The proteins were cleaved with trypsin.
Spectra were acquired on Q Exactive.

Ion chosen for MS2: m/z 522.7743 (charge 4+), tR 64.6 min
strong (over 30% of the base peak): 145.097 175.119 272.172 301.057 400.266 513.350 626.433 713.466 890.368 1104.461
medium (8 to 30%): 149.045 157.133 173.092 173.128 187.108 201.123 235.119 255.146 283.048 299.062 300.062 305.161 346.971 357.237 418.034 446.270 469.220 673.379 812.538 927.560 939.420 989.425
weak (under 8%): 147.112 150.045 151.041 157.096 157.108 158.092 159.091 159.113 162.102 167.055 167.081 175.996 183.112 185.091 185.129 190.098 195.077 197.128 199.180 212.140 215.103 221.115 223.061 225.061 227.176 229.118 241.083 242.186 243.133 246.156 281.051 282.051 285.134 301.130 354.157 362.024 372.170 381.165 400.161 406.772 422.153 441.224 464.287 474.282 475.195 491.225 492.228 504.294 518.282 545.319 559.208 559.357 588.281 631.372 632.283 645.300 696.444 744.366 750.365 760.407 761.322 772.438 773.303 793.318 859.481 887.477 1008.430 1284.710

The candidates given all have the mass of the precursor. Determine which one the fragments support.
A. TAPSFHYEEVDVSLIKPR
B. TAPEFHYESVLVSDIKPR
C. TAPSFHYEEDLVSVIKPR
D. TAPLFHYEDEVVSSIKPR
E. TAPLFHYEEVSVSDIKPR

TAPSFHYEEVDVSLIKPR, choice A.

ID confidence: 0.99
Fragment assignments:
- 145.10: a2
- 157.11: y1-H2O
- 158.09: y1-NH3
- 173.09: b2
- 175.12: y1
- 255.15: y2-NH3
- 272.17: y2
- 357.24: y6²⁺
- 400.27: y3
- 406.77: y7²⁺
- 422.15: internal YEE
- 464.29: y8²⁺
- 469.22: internal PSFH
- 513.35: y4
- 626.43: y5
- 632.28: internal PSFHY
- 696.44: y6-NH3
- 713.47: y6
- 761.32: internal PSFHYE
- 812.54: y7
- 927.56: y8
- 1284.71: y11